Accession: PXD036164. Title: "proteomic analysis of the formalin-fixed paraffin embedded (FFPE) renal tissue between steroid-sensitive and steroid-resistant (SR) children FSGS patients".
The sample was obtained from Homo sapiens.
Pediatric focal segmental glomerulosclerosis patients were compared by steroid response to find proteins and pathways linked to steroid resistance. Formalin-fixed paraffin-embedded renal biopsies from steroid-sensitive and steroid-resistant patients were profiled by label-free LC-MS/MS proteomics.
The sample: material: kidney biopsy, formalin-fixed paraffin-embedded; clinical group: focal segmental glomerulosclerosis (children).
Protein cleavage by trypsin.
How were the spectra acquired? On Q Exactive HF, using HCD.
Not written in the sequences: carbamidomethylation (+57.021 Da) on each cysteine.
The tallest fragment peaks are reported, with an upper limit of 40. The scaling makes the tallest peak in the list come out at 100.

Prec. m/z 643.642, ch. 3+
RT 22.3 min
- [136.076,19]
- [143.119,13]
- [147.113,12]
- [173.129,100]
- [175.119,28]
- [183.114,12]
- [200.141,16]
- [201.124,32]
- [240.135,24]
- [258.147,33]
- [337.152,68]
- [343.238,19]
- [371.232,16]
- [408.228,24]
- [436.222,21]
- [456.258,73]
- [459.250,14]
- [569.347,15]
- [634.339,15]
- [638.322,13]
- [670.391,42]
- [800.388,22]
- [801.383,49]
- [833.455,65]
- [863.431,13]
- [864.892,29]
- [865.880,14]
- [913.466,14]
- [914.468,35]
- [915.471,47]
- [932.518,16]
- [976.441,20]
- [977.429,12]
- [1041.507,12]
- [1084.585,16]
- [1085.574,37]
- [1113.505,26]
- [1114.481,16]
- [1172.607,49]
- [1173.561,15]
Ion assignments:
  173.129 a2
  175.119 y1
  183.114 b2-H2O
  201.124 b2
  459.250 y3
  864.892 y14 2+
  976.441 y7
  1113.505 b10
Peptide call: TVDATSQIHCIEDFHR
Reliability: moderate